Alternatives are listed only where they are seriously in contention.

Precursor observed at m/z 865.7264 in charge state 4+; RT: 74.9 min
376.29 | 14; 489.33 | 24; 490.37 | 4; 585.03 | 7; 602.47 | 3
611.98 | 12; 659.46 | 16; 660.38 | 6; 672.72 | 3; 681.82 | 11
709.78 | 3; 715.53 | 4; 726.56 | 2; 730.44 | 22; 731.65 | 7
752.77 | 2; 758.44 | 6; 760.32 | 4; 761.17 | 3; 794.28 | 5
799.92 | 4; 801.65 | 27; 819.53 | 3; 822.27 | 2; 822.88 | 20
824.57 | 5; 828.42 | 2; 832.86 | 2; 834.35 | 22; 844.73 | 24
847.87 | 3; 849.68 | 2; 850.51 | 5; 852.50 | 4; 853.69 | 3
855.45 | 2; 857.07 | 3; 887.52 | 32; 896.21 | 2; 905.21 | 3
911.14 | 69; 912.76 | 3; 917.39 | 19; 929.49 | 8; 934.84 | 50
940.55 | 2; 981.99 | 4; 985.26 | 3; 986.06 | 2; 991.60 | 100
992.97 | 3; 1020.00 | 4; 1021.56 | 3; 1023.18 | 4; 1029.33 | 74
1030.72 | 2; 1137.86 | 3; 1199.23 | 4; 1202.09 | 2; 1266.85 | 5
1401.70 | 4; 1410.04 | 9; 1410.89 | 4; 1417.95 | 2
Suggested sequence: [+229.1629]-VTRPQELDLTHQGQPITEEEQAAK[+42.0106]LK[+229.1629]
ID confidence: 99%
PTMs: a TMT 6/10/11-plex tag on the N-terminus, acetylation on K24 and a TMT 6/10/11-plex tag on K26 | Precursor mass error: -0.3 ppm | Cleavages seen: 10 of 25 | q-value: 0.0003 | Precursor neutral mass: 3458.876 Da | Residues the ladder does not order: V1-E6, L7-Q12, G13-Q14, P15-I16, T17-E20
Peak identities:
* 376.29 = y_1
* 489.33 = y_2
* 659.46 = y_3
* 730.44 = y_4
* 929.49 = y_6
* 940.55 = b_6
* 824.57 = b_12++
* 917.39 = b_14++
* 611.98 = b_14+++
* 681.82 = b_16+++
* 887.52 = b_21+++
* 911.14 = b_22+++
* 934.84 = b_23+++
* 991.60 = b_24+++
* 1029.33 = b_25+++
* 801.65 = y_5 or b_19+++
* 844.73 = b_20+++ or b_13-NH3++
* 490.37 = y_2 M+1
* 660.38 = y_3 M+1

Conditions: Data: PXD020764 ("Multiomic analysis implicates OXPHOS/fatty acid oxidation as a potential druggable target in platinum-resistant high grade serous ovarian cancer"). organism=Homo sapiens. The digestion used trypsin. Spectra were acquired by CID fragmentation; the instrument was Orbitrap Fusion. The fragment scans are low resolution (about ±0.5 m/z).